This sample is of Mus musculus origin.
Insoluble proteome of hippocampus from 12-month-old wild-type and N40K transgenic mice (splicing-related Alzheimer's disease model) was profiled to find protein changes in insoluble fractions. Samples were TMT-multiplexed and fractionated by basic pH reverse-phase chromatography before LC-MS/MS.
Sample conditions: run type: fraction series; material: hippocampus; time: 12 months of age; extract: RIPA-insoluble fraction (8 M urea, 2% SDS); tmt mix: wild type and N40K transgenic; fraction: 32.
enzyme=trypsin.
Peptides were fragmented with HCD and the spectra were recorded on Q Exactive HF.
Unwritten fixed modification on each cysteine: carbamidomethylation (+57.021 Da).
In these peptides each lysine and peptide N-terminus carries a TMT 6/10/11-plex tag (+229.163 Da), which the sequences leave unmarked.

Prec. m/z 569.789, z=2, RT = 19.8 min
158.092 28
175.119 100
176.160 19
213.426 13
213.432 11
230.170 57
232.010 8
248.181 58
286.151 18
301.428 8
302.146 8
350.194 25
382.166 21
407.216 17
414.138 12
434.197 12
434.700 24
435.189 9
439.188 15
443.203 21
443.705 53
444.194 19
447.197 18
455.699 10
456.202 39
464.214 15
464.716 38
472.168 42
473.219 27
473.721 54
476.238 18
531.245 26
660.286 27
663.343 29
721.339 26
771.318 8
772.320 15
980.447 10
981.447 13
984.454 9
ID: MDSTGVSGR - 0.90
Modifications: only the fixed ones
Elemental formula: C42[13C]4H80N13[15N]O17S
Calculated mass: 1137.5651 Da
Ions assigned: 175.12 = y1; 663.34 = y7; 476.24 = b2; 721.34 = b5; 158.09 = y1-NH3; 302.15 = y3-NH3; 230.17 = tag ion